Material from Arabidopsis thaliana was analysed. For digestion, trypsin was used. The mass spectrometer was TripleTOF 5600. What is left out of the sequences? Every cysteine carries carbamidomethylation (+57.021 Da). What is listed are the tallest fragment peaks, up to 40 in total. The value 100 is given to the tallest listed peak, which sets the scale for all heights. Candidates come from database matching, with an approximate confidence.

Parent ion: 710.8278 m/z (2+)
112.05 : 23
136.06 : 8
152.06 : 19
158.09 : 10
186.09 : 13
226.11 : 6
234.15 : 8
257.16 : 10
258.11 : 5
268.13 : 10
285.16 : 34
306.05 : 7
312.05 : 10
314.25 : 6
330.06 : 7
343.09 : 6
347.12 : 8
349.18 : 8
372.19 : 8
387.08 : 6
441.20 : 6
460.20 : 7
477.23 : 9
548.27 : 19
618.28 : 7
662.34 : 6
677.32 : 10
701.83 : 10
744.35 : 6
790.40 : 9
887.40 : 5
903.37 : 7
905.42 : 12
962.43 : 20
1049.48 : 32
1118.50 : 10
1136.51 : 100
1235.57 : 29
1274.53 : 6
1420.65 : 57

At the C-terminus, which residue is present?
K, that is, lysine.

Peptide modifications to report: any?
Nope.

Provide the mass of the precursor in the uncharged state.
(m/z − 1.00728) × 2 = 1419.641 Da.

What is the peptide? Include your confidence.
NAVSSGDLEAQDSK
Estimated confidence: 0.99

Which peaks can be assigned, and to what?
* 158.09 = a2
* 186.09 = b2
* 234.15 = y2
* 257.16 = a3
* 268.13 = b3-NH3
* 285.16 = b3
* 347.12 = internal SSGD
* 349.18 = y3
* 372.19 = b4
* 460.20 = y4-NH3
* 477.23 = y4
* 548.27 = y5
* 618.28 = y12++
* 701.83 = parent-H2O++
* 744.35 = b8
* 790.40 = y7
* 887.40 = y8-H2O
* 905.42 = y8
* 962.43 = y9
* 1049.48 = y10
* 1118.50 = y11-H2O
* 1136.51 = y11
* 1235.57 = y12
* 1274.53 = b13
* 1420.65 = parent

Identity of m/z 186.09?
Ion b2 is the peak at m/z 186.09: the first 2 residues (NA), charge 1+.

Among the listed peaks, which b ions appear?
b2, b3, b4, b8 and b13.